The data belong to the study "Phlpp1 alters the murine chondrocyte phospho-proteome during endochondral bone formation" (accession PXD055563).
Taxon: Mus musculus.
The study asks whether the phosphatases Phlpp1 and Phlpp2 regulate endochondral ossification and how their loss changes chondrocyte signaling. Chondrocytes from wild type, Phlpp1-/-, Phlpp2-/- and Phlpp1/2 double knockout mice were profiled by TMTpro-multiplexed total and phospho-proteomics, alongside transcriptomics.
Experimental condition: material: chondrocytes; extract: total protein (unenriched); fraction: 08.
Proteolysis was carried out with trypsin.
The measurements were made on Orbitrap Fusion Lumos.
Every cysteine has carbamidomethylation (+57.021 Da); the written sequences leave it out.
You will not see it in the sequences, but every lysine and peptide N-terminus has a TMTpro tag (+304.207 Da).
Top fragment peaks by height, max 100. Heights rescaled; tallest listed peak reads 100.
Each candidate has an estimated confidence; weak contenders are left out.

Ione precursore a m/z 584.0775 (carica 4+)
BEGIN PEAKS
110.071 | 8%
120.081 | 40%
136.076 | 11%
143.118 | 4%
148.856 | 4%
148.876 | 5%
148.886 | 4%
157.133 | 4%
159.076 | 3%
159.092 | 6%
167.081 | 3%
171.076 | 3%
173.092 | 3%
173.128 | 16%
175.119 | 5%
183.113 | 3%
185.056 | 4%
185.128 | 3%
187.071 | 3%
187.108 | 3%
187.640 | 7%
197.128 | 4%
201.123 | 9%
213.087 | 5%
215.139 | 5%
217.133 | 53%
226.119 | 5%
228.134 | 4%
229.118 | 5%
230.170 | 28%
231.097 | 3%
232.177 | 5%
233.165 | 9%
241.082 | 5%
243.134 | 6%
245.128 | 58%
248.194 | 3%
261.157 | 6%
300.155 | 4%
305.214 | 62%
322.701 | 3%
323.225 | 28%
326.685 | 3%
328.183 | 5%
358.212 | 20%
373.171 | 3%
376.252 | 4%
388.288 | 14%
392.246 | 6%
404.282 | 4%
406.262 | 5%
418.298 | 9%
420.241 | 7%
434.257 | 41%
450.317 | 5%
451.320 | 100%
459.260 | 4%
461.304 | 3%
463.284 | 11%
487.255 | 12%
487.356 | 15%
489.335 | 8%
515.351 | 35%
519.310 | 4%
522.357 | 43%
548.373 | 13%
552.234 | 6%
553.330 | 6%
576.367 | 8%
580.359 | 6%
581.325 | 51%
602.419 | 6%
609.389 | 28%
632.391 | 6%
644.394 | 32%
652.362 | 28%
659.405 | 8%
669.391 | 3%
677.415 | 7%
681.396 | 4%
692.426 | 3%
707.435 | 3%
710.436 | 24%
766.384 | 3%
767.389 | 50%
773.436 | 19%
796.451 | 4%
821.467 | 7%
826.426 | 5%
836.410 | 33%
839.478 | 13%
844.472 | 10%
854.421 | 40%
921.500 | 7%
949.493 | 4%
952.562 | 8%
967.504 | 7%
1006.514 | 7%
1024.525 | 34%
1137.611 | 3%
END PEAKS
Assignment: EFADSLGIPFLETSAK
Estimated confidence: 99%
PTMs: only the fixed ones
Formula: C95[13C]14H171N19[15N]4O32
Calculated mass: 2332.2812 Da
Source protein: Ras-related protein Rab-1A (Rab1a, P62821)
Residues: 141-156
Species: Mus musculus
Measured neutral mass: 2332.281 Da
Annotation:
* 120.081 = imm. F
* 159.076 = int SA
* 173.128 = int SL-28
* 183.113 = int SL-18
* 187.071 = int AD
* 201.123 = int SL
* 213.087 = int ET-18
* 215.139 = int LE-28
* 217.133 = int PF-28
* 231.097 = int ET
* 233.165 = int FL-28
* 243.134 = int LE
* 245.128 = int PF
* 261.157 = int FL
* 305.214 = tag ion
* 358.212 = int IPF
* 373.171 = int DSLG
* 406.262 = a1
* 420.241 = y5^2
* 434.257 = b1
* 451.320 = y1
* 487.255 = int PFLE
* 522.357 = y2
* 553.330 = a2
* 581.325 = b2
* 609.389 = y3
* 652.362 = b3
* 692.426 = y4-18
* 710.436 = y4
* 767.389 = b4
* 821.467 = y5-18
* 826.426 = a5
* 836.410 = b5-18
* 839.478 = y5
* 854.421 = b5
* 949.493 = b6-18
* 952.562 = y6
* 967.504 = b6
* 1006.514 = b7-18
* 1024.525 = b7
* 1137.611 = b8